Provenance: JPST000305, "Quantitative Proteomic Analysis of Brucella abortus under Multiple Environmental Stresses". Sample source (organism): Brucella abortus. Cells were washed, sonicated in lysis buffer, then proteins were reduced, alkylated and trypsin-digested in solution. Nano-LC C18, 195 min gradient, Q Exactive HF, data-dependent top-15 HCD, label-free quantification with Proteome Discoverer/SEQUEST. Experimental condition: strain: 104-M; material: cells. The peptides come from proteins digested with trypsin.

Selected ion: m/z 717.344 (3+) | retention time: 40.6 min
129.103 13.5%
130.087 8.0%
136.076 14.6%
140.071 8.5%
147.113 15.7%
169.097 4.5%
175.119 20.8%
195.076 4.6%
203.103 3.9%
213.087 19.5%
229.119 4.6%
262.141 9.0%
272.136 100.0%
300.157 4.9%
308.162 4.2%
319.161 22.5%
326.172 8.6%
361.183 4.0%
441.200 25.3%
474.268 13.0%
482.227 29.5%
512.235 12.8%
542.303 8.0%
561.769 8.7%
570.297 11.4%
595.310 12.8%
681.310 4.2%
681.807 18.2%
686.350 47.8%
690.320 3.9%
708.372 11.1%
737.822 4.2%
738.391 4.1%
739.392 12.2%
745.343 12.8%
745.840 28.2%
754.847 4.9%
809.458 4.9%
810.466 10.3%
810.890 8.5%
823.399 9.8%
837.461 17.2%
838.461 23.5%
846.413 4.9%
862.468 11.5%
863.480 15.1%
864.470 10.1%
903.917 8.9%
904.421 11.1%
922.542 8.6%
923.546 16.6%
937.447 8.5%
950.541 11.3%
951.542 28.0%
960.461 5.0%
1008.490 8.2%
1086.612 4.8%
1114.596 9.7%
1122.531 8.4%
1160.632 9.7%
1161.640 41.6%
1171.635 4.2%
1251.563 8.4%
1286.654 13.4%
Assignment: ETLDALQQENANHPDLADR - very strong
PTMs: none; Elemental formula: C88H140N28O35; Backbone bonds with an ion: 14 of 18; Protein match: RNA polymerase-binding transcription factor DksA (dksA, Q57D94); Residues: 43-61; Precursor neutral mass: 2149.010 Da
Ion assignments:
ion	m/z
y1	175.119
a2	203.103
b2-18	213.087
int LD	229.119
y2-18	272.136
int LDA	300.157
b3-18	326.172
y3	361.183
b4-18	441.200
y4	474.268
b5-18	512.235
y10^2	561.769
y12-18^2	681.310
y12-17^2	681.807
y6	686.350
y12^2	690.320
y13-18^2	745.343
y13-17^2	745.840
y14^2	810.890
y7	823.399
y15^2	846.413
y16^2	903.917
y16^2 iso1	904.421
y8	937.447
y17^2	960.461
y9	1008.490
y10	1122.531
y11	1251.563